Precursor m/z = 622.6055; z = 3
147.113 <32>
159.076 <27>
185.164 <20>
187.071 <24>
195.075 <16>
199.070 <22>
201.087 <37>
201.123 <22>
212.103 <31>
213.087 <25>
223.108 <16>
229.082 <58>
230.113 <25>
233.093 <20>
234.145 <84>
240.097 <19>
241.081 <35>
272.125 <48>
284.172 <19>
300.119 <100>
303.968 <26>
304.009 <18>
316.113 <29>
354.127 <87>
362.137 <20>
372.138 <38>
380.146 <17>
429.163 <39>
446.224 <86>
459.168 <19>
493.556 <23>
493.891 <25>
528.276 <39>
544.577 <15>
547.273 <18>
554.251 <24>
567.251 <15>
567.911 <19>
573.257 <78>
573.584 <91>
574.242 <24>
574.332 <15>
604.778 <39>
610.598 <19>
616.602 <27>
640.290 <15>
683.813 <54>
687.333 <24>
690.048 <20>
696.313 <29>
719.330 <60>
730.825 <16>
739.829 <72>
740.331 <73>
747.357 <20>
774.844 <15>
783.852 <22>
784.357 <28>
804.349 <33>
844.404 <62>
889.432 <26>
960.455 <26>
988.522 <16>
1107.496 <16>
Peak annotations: 147.113 = y1 +K, 234.145 = y2 +S, 446.224 = y4 +PD, 889.432 = y8, 960.455 = y9 +A, 1107.496 = y10 +M(+15.99), 554.251 = y10²⁺, 604.778 = y11²⁺ +T, 640.290 = y12²⁺ +A, 683.813 = y13²⁺ +S, 719.330 = y14²⁺ +A, 783.852 = y15²⁺ +E, 229.082 = b2 +(+42.01)-AD, 300.119 = b3 +A, 429.163 = b4 +E, 687.333 = y14-CH4SO²⁺, 774.844 = y15-H2O²⁺, 201.087 = a2, 272.125 = a3, 616.602 = parent-H2O³⁺, 212.103 = int(ASA-H2O), 230.113 = int(ASA), 316.113 = int(DAE), 784.357 = y15²⁺ 13C
Assignment: (+42.01)-ADAEASATM(+15.99)ADEAKPDSK
Estimated confidence: 99%
Modifications: acetylation on the N-terminus and oxidation on M9; Theoretical neutral mass: 1864.7997 Da; Precursor error: -2.7 ppm; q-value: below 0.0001; Protein's organism: Bos taurus; Neutral mass: 1864.795 Da; Residues the ladder does not order: A1-D2, D11-K14, P15-D16

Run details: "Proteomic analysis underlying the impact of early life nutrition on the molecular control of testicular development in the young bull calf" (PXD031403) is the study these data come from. The sample under study is from Bos taurus. Sample details: material: testes parenchyma. Digestion enzyme: trypsin. Acquisition: HCD on Q Exactive.